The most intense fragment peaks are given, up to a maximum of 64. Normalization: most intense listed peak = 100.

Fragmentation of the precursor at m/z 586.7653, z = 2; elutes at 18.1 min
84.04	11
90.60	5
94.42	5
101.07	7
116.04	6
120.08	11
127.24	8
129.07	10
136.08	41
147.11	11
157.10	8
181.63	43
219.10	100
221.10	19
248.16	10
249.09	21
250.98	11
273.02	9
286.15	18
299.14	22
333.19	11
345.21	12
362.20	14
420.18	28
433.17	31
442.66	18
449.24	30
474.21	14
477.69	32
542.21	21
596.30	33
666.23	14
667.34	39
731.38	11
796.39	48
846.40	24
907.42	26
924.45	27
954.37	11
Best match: M(ox)TQEAFSNTK
Match probability: 99%
Explained intensity: 38% | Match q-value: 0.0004 | Precursor neutral mass: 1171.516 Da | Stretches of unproven order: M1-T2
Ions assigned: 84.04 E-H2O immonium | 101.07 Q immonium | 120.08 F immonium | 147.11 y1+ | 221.10 a2+ | 248.16 y2+ | 249.09 b2+ | 362.20 y3+ | 449.24 y4+ | 596.30 y5+ | 667.34 y6+ | 796.39 y7+ | 907.42 y8-NH3+ | 924.45 y8+

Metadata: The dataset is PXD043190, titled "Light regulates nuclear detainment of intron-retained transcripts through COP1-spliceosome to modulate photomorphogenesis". The sample was taken from Arabidopsis thaliana. Recorded for this sample: genotype: DCS3 overexpression (HA tag); treatment: immunoprecipitation bait DCS3 (HA tag). Enzyme used for proteolysis: trypsin. The mass spectrometer used was Orbitrap Fusion, with HCD as the fragmentation method.